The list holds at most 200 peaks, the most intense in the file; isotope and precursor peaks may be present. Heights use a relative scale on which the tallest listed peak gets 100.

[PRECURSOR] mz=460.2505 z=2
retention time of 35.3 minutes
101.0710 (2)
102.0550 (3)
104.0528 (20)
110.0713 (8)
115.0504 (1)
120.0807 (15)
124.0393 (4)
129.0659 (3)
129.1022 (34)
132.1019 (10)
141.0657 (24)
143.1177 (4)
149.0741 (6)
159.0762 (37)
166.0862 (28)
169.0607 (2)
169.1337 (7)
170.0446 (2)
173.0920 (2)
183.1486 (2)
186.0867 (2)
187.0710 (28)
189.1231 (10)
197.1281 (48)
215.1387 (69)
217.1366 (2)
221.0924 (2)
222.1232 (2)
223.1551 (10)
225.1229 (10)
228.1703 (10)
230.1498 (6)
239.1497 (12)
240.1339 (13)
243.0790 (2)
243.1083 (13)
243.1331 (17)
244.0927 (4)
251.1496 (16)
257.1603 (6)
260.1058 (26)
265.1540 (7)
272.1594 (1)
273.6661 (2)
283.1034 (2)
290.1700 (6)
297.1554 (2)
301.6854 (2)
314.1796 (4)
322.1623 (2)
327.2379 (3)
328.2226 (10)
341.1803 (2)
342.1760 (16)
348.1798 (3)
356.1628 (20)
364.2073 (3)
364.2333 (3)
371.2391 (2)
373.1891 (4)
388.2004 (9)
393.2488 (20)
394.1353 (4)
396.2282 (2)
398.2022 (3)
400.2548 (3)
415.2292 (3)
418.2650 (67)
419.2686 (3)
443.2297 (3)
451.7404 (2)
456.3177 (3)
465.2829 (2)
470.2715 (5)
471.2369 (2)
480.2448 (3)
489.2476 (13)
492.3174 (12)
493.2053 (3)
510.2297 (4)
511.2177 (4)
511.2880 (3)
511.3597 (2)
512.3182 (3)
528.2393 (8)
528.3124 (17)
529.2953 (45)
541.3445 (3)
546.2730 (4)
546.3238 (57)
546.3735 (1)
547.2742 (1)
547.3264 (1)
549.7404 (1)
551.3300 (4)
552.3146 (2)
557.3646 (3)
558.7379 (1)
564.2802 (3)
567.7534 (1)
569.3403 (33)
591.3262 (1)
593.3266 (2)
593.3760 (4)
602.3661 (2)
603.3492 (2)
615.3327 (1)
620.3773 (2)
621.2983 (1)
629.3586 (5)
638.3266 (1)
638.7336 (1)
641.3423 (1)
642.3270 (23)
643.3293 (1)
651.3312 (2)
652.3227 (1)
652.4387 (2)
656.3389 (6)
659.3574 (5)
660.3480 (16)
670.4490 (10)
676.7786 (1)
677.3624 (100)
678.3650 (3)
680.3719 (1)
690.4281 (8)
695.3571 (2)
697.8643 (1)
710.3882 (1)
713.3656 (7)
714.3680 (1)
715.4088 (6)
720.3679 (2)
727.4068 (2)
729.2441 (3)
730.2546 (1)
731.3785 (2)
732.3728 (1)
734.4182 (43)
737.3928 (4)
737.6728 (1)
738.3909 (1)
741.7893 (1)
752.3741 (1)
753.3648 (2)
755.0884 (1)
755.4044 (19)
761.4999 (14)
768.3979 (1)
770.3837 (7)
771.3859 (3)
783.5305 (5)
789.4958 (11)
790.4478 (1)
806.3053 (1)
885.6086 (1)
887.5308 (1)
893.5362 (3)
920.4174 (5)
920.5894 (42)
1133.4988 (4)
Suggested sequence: ELMQKTGL (high)
Modified residues: none | Chemical formula: C39H70N10O13S | Intensity explained: 38% | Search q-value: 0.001 | Source protein: Serine/threonine-protein kinase PRP4 homolog (PRP4K, Q13523) | Residues: 723-730 | Order taken from the database: none
Marked peaks: 101.07: imm(Q), 102.06: a1, 104.05: imm(M), 132.10: y1, 189.12: y2, 215.14: a2, 225.12: b2-18, 243.13: b2, 265.15: y5-17^2, 272.16: y3-18, 273.67: y5^2, 290.17: y3, 356.16: b3-18, 373.19: int(LMQ), 388.20: int(MQK), 400.25: y4-18, 415.23: int(QKTG), 418.27: y4, 419.27: y4 iso1, 489.25: int(MQKT), 528.31: y5-18, 529.30: y5-17, 546.32: y5, 547.33: y5 iso1, 659.36: y6-18, 677.36: y6, 678.37: y6 iso1, 713.37: b6-18, 714.37: b6-18 iso1, 731.38: b6, 770.38: b7-18, 771.39: b7-18 iso1, 790.45: y7
Probably co-isolated: HLITKPVL, charge 2, m/z 460.80; its peaks: 251.15: b2, 328.22: y3, 364.23: b3, 456.32: y4, 465.28: b4, 557.36: y5, 593.38: b5, 670.45: y6, 690.43: b6, 783.53: y7, 789.50: b7

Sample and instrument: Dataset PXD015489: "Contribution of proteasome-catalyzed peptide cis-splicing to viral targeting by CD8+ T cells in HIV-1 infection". The analysed material came from Homo sapiens. Sample details: strain: C8166; material: T cell line cells; treatment: HIV-1 IIIB infection; extract: HLA class I-bound peptides (W6/32 immunoprecipitation). Enzyme: none (no digestion step). The mass spectrometer used for acquisition was Orbitrap Fusion Lumos.